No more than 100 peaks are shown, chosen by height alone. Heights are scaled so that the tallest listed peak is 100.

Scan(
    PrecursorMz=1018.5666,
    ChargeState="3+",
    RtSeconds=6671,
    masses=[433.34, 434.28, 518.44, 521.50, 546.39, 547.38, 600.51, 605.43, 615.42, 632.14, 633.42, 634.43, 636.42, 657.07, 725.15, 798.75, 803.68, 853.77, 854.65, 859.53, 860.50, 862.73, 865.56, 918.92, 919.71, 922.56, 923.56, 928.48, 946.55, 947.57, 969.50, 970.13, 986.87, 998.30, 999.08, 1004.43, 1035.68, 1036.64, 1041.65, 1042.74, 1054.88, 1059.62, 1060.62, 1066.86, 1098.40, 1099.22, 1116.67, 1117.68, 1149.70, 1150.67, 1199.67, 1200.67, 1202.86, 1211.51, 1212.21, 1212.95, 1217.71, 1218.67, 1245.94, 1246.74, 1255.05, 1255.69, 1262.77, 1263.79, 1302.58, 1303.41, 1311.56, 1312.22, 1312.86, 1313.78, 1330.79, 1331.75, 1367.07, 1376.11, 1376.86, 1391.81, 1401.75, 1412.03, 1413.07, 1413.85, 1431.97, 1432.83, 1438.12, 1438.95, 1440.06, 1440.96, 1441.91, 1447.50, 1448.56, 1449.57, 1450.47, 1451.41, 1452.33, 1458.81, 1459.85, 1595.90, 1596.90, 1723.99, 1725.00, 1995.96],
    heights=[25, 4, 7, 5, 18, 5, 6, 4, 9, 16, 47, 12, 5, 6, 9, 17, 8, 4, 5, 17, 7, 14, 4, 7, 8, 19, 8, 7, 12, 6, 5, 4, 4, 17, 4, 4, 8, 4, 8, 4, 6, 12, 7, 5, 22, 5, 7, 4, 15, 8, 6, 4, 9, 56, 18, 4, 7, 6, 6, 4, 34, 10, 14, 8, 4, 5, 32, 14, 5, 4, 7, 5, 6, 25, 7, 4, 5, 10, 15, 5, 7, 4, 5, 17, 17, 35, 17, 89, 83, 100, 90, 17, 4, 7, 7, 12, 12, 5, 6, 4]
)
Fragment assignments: b1 at 433.34; b1 isotope at 434.28; b2 at 546.39; b2 isotope at 547.38; a3 at 605.43; b3-H2O at 615.42; y8++ at 632.14; b3 at 633.42; b3 isotope at 634.43; y10++ at 725.15; y11++ at 798.75; b12++ at 803.68; b5 at 859.53; b5 isotope at 860.50; y12++ at 862.73; y4 at 865.56; y5 at 922.56; y5 isotope at 923.56; b6-H2O at 928.48; b6 at 946.55; b6 isotope at 947.57; y14++ at 969.50; y15++ at 998.30; y6 at 1035.68; y6 isotope at 1036.64; b7-H2O at 1041.65; b7-H2O isotope at 1042.74; b7 at 1059.62; b7 isotope at 1060.62; b17++ at 1066.86; y17++ at 1098.40; b8 at 1116.67; b8 isotope at 1117.68; y7 at 1149.70; y7 isotope at 1150.67; b9-H2O at 1199.67; y19++ at 1211.51; b9 at 1217.71; b9 isotope at 1218.67; y20++ at 1255.05; y8 at 1262.77; y8 isotope at 1263.79; b19++ or y21++ at 1311.56; b10-H2O at 1312.86; b10 at 1330.79; b10 isotope at 1331.75; b20++ at 1376.11; y9 at 1391.81; b11 at 1458.81; b11 isotope at 1459.85; y11 at 1595.90; y11 isotope at 1596.90; y12 at 1723.99; y12 isotope at 1725.00
Potential peptides:
#1 (+304.21)-QLSPESLGTLQFGELNLGK(+304.21)EER 99%
Formula: C122[13C]14H223N31[15N]4O43 | Calculated mass: 3052.6690 Da | Mass error: +2.9 ppm | Bond coverage: 18 of 21 | Order not fixed by the main ion series: P4-E5, K19-E20, E21-R22

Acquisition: The biological material was derived from Rattus norvegicus. The sample: strain: Sprague Dawley; material: supraoptic nucleus (neuronal cell bodies); group: treatments mixed within TMT plex: control and 48 h water deprivation; fraction: 12. Proteins were digested with trypsin. Mass spectrometer Orbitrap Fusion Lumos, fragmentation CID. Fragment m/z values are accurate only to about 0.5.